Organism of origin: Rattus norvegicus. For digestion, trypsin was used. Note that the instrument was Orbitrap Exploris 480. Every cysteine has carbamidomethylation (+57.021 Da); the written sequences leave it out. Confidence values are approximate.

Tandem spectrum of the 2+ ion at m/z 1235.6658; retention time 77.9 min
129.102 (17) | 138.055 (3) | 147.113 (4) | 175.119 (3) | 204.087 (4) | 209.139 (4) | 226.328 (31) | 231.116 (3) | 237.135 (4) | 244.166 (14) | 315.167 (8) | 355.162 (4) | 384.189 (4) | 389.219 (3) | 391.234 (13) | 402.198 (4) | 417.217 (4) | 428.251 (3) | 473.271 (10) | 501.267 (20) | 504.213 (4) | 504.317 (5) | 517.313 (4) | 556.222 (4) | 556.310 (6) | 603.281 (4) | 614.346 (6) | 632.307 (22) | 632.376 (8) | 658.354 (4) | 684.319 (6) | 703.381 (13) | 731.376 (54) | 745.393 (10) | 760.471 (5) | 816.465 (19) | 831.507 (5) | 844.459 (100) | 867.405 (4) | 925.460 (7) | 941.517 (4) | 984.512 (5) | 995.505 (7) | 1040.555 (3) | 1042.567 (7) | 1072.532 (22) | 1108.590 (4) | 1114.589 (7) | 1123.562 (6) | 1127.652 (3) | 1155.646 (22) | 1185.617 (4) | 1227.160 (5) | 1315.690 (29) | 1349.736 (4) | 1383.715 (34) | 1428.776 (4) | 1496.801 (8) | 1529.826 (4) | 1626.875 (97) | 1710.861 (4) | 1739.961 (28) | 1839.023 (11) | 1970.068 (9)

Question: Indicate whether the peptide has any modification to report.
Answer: No modifications to list.

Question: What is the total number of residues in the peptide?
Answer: Number of residues: 22.

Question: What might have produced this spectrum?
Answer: KGESVMVLPTLPEEEAKQLFPK
Conf.: 99%
Could also be: none

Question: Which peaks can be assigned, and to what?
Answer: y1-H2O (129.102) | y1 (147.113) | int(VM) (231.116) | y2 (244.166) | b3 (315.167) | b4-H2O (384.189) | int(QLF) (389.219) | y3 (391.234) | b4 (402.198) | int(SVMV) (417.217) | a5 (473.271) | b5 (501.267) | y4 (504.317) | int(KQLF) (517.313) | int(PEEEA) (556.222) | b6 (632.307) | y5 (632.376) | y11 2+ (658.354) | int(PEEEAK) (684.319) | a7 (703.381) | b7 (731.376) | y6 (760.471) | a8 (816.465) | y7 (831.507) | b8 (844.459) | b9 (941.517) | b19 2+ (1040.555) | b10 (1042.567) | a11 (1127.652) | b11 (1155.646) | precursor-NH3 2+ (1227.160) | y11 (1315.690) | y12 (1428.776) | y13 (1529.826) | y14 (1626.875) | b16 (1710.861) | y15 (1739.961) | y16 (1839.023) | y17 (1970.068)

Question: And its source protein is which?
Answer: Peroxiredoxin-6 (Prdx6, O35244), residues 183 to 204.

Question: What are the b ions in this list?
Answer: b3, b4, b5, b6, b7, b8, b9, b10, b11, b16 and b19.

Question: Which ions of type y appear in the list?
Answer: y1, y2, y3, y4, y5, y6, y7, y11, y12, y13, y14, y15, y16 and y17.

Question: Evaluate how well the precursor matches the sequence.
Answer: The m/z calculates to 1235.6667, so the error is -0.7 ppm.